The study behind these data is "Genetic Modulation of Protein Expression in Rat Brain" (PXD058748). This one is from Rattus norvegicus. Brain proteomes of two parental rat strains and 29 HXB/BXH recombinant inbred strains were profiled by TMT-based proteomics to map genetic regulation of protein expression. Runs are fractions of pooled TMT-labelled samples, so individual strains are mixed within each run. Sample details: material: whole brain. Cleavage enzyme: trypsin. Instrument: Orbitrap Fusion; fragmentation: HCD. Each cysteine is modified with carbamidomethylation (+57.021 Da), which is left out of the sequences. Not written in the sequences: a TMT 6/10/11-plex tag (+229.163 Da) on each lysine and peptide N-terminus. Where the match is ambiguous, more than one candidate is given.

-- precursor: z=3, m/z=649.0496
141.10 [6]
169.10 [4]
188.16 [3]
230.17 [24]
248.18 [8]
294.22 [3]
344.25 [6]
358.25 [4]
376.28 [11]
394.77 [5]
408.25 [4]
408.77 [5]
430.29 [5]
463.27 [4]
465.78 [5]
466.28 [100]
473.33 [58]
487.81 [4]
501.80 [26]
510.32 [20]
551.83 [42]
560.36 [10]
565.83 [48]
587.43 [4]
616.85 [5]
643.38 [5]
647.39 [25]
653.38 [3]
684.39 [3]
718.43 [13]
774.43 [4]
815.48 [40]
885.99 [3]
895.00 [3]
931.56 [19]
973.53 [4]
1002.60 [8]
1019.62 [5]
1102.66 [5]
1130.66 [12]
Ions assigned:
int(PA-CO): 141.10
int(PA): 169.10
whole tag: 230.17
b1^2: 294.22
b2^2: 358.25
y1: 376.28
y6^2: 408.25
b3^2: 408.77
y7-H2O^2: 463.27
b4^2: 466.28
y2: 473.33
b5^2: 501.80
y3: 560.36
b6^2: 565.83
b1: 587.43
precursor-NH3^3: 643.38
y4: 647.39
b9-H2O^2: 684.39
y5: 718.43
y6: 815.48
b4: 931.56
b5: 1002.60
a6: 1102.66
b6: 1130.66
Possible identities:
* KQTDAQPASSPK, probability 99%
Precursor mass error: +1.1 ppm
Share of listed intensity explained: 78%
Bond coverage: 11 of 11
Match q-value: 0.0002
Source protein: Glutamate receptor-interacting protein 1 (Grip1, P97879)
Residues: 752-763
Taxon: Rattus norvegicus
Neutral mass: 1944.127 Da
Stretches of unproven order: none